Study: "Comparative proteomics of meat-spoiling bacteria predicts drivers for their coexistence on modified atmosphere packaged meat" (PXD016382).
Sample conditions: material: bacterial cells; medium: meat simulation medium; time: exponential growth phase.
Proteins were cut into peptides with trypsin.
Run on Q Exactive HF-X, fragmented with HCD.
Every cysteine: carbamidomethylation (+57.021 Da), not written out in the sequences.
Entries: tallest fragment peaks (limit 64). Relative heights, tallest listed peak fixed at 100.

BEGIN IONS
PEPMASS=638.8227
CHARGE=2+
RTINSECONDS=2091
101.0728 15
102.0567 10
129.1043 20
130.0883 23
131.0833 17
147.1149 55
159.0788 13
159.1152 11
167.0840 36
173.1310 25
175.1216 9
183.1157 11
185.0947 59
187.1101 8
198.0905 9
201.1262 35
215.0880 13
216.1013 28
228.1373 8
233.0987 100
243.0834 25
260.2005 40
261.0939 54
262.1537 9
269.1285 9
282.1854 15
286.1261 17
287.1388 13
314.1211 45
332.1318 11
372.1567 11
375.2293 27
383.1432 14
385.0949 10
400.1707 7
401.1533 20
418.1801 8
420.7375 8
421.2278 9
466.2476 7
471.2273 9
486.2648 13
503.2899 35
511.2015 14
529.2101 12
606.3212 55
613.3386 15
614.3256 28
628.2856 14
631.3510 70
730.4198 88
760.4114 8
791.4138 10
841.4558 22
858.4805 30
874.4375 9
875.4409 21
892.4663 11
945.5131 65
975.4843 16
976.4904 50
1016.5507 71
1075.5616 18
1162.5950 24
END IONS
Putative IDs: {"EMASQVQQDIK": "99%"}
Modified residues: none
Chemical formula: C52H89N15O20S
Error: +14.0 ppm
Bonds covered: 9 of 10
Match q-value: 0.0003
Precursor neutral mass: 1275.631 Da
Residues the ladder does not order: E1-M2
What each peak is: 147.11 [y1], 260.20 [y2], 375.23 [y3], 503.29 [y4], 631.35 [y5], 730.42 [y6], 858.48 [y7], 945.51 [y8], 1016.55 [y9], 261.09 [b2], 332.13 [b3], 129.10 [y1-18], 130.09 [y1-17], 486.26 [y4-17], 613.34 [y5-18], 614.33 [y5-17], 841.46 [y7-17], 420.74 [y7-18^2], 421.23 [y7-17^2], 243.08 [b2-18], 314.12 [b3-18], 401.15 [b4-18], 529.21 [b5-18], 628.29 [b6-18], 102.06 [a1], 233.10 [a2], 131.08 [int AS-28], 159.08 [int AS], 198.09 [int SQ-18], 216.10 [int SQ], 228.14 [int QV], 269.13 [int ASQ-18], 287.14 [int ASQ], 372.16 [int QQD], 418.18 [int MASQ], 471.23 [int VQQD], 101.07 [immonium Q]